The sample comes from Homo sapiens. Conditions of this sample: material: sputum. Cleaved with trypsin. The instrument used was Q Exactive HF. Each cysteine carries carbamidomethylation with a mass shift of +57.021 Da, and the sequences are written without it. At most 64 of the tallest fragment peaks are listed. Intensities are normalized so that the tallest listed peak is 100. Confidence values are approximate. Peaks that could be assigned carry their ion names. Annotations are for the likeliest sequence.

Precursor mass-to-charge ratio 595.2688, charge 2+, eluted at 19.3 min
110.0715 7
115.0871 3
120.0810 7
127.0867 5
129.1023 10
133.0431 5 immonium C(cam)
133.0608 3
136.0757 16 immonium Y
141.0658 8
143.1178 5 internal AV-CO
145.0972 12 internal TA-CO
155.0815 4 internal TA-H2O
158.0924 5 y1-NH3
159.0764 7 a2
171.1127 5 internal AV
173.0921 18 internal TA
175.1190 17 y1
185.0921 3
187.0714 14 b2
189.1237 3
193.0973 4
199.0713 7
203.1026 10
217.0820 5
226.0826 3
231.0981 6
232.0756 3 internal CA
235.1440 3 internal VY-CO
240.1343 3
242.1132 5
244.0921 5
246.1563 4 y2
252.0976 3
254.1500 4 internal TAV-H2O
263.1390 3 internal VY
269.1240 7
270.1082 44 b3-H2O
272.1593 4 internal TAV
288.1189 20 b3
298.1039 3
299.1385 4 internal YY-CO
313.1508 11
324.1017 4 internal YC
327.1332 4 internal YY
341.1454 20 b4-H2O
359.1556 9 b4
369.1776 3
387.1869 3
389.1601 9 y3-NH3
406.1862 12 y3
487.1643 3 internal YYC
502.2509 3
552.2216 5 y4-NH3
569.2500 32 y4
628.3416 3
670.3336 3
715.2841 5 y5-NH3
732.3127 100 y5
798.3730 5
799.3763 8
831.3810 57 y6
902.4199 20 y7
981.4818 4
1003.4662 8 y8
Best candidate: EGTAVYYCAR [0.99]
Chemical formula: C51H76N14O17S; Intensity explained: 76%; Bond coverage: 8 of 9; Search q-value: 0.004; Taxon: Homo sapiens; Specificity: one end was not made by the enzyme; Residues the ladder does not order: E1-G2